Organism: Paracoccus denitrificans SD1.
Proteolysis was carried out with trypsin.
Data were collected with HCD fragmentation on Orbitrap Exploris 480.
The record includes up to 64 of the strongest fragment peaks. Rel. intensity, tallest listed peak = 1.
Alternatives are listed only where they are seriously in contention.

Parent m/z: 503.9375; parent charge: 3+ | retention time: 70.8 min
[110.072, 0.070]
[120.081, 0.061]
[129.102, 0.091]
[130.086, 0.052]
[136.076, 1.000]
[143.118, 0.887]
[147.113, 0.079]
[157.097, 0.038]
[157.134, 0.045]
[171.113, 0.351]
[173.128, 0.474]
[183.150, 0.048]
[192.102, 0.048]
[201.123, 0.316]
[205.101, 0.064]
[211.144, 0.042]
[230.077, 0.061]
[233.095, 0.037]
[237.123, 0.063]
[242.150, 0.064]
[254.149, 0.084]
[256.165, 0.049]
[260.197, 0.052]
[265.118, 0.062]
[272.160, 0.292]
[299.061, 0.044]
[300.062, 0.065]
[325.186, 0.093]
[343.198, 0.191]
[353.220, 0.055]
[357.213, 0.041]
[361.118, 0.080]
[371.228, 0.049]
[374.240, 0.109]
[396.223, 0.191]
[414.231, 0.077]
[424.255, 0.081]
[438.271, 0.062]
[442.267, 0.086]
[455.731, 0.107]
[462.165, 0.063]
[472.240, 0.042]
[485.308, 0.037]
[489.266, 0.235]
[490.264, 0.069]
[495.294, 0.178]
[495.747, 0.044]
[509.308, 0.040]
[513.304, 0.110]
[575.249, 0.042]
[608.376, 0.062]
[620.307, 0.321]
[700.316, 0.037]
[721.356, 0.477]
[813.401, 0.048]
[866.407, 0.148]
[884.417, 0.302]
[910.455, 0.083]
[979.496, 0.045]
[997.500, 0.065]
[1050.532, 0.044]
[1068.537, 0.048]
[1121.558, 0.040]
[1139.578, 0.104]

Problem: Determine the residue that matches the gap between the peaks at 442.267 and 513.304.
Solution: For a gap of 71.037, the match is alanine (A), with residue mass 71.037.

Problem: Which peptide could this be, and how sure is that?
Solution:
1. AVTVAAIYTMDNIK 0.99

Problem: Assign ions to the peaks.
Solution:
136.08  imm. Y
143.12  a2
721.36  y6
173.13  internal VT-CO
171.11  b2
620.31  y5
201.12  internal VT
884.42  y7
272.16  b3
489.27  y4
343.20  internal TVAA
495.29  b6-H2O
866.41  y7-H2O
513.30  b6
374.24  y3
1139.58  y10
129.10  y1-H2O
442.27  b5
254.15  b3-H2O
424.26  b5-H2O
361.12  internal MDN
147.11  y1
997.50  y8
242.15  internal VAA
205.10  internal TM-CO
237.12  internal YT-CO
462.17  internal TMDN
608.38  b7-H2O
265.12  internal YT
230.08  internal DN
353.22  b4-H2O
260.20  y2
130.09  y1-NH3
256.17  internal AAI
371.23  b4
1068.54  y9
979.50  y8-H2O
1050.53  y9-H2O
472.24  y4-NH3
357.21  y3-NH3
1121.56  y10-H2O
485.31  a6
233.10  internal TM

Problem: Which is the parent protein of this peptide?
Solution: Membrane protein involved in aromatic hydrocarbon degradation (Pden_0590, A1AZK8), residues 327 to 340.

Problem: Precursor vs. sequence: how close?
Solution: Theory gives m/z 503.9376; the error is then -0.1 ppm.

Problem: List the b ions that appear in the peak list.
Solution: b2, b3, b4, b5 and b6.